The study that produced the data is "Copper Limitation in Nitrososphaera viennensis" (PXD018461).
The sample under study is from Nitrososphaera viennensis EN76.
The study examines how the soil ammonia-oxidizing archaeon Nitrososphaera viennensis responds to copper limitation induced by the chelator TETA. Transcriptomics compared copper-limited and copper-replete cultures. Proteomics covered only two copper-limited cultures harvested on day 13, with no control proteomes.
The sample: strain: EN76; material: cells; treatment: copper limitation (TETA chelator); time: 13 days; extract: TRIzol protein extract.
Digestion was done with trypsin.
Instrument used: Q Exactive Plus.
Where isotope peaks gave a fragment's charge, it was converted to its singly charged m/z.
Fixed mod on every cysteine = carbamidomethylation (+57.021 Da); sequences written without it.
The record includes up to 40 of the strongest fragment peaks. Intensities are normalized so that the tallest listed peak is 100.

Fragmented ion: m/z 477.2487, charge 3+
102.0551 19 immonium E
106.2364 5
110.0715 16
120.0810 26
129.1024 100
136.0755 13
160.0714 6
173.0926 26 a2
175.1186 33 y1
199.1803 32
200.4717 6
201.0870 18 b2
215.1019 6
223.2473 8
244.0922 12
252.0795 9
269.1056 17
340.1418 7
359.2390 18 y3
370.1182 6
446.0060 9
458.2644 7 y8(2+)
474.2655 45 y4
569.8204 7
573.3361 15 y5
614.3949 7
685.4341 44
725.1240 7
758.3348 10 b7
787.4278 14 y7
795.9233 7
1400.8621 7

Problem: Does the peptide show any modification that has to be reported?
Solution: No, there is none to report.

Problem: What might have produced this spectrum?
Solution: AEDQAKDVVDALR (0.99)